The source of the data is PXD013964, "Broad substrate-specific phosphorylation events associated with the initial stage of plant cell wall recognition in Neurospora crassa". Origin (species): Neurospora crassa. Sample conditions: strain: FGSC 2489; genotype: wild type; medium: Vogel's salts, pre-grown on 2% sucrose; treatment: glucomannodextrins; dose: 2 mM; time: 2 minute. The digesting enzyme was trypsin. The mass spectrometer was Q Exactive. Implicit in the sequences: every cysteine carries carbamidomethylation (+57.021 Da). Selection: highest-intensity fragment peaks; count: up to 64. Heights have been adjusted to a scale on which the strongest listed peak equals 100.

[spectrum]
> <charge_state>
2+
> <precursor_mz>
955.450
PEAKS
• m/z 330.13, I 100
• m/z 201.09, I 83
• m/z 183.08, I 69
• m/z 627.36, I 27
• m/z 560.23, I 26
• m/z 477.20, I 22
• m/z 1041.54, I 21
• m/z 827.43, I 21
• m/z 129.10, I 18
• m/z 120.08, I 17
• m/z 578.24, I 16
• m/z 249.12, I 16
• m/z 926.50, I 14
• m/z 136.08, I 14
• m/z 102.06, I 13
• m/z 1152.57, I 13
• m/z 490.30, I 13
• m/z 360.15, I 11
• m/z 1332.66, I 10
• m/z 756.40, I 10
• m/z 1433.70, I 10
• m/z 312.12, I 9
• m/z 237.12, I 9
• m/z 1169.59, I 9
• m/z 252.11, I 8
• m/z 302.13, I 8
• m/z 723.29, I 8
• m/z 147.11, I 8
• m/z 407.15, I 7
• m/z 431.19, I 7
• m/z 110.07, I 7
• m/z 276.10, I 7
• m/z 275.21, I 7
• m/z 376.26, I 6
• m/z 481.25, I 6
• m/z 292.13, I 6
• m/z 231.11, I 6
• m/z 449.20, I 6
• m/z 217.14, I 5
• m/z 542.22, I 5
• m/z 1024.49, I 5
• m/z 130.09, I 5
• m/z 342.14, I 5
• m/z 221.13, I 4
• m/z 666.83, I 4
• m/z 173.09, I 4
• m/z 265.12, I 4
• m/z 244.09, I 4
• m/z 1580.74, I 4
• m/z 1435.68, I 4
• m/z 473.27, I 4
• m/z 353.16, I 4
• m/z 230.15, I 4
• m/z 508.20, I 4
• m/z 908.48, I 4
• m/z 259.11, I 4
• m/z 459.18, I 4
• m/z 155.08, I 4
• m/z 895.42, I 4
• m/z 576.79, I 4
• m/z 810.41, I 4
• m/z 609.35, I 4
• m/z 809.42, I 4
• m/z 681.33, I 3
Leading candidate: (ac)-SAEFTYQDVAEHNTKK (firm)
PTMs: acetylation on the N-terminus | Intensity explained: 91% | Species: Neurospora crassa | Residues whose order the peaks leave open: S1-A2
Fragment ions: a1 at 102.06, imm(H) at 110.07, imm(F) at 120.08, y1-H2O at 129.10, y1-NH3 at 130.09, imm(Y) at 136.08, y1 at 147.11, a2 at 173.09, b2-H2O at 183.08, b2 at 201.09, int(FT-CO) at 221.13, int(TK) at 230.15, int(FT-H2O) at 231.11, int(TY-CO) at 237.12, int(QD) at 244.09, int(FT) at 249.12, int(HN) at 252.11, int(TY) at 265.12, y2 at 275.21, int(YQ) at 292.13, a3 at 302.13, b3-H2O at 312.12, b3 at 330.13, int(HNT) at 353.16, y3 at 376.26, int(YQD) at 407.15, a4 at 449.20, b4-H2O at 459.18, y4-NH3 at 473.27, b4 at 477.20, int(HNTK) at 481.25, y4 at 490.30, int(TYQD) at 508.20, b5-H2O at 560.23, y10-NH3(2+) at 576.79, b5 at 578.24, y5-H2O at 609.35, y5 at 627.36, y11(2+) at 666.83, b6-H2O at 723.29, y6 at 756.40, y7-H2O at 809.42, y7-NH3 at 810.41, y7 at 827.43, y8 at 926.50, y9 at 1041.54, y10-NH3 at 1152.57, y10 at 1169.59, y11 at 1332.66, y12 at 1433.70